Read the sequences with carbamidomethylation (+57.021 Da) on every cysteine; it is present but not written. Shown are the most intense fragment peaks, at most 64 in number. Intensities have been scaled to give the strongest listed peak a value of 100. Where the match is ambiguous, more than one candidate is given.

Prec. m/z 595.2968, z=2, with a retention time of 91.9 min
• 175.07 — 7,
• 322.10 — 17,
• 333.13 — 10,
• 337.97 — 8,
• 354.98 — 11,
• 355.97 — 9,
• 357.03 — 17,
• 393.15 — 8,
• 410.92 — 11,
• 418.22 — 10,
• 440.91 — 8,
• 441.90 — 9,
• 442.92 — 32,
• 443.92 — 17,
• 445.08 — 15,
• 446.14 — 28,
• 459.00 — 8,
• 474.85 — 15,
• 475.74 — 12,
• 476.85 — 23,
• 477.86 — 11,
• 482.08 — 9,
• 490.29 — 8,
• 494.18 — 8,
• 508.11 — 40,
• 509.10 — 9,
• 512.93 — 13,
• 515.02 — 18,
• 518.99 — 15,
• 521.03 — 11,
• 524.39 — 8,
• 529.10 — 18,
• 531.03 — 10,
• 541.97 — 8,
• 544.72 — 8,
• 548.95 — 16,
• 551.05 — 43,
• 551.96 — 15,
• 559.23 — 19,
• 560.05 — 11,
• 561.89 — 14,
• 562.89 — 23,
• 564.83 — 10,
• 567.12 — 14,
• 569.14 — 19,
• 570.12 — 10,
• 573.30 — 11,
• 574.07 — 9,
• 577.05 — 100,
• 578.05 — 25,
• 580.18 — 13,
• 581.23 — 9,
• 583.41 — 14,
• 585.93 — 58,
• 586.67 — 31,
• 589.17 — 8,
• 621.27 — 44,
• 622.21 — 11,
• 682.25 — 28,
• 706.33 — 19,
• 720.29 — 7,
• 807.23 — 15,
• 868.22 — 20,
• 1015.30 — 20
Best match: (-17.03)-QAAESVIDAFR
Confidence in the match: 99%
Next best: none
Mods: cyclisation to pyroglutamate on the N-terminus; Explained intensity: 34%; Bonds covered: 7 of 10; Protein match: Ribosomal protein bS6--L-glutamate ligase (rimK, P0C0U5); Residues: 158-168; Order not shown by the fragments: Q1-E4
Peak assignments: 175.07 is y_1, 322.10 is y_2, 354.98 is a_4, 393.15 is y_3, 508.11 is y_4, 509.10 is y_4 13C, 551.05 is b_6-18, 551.96 is b_6-18 13C, 569.14 is b_6, 585.93 is p-18(2+), 621.27 is y_5, 622.21 is y_5 13C, 682.25 is b_7, 720.29 is y_6, 807.23 is y_7, 868.22 is b_9, 1015.30 is b_10

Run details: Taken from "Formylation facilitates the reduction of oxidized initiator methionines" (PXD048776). Sample origin: Escherichia coli. Sample conditions: method: C18 nanoLC, Orbitrap Fusion Lumos, positive mode, DDA CID. The peptides result from digestion with trypsin. Spectra were acquired by CID fragmentation. Fragment m/z values are accurate only to about 0.5.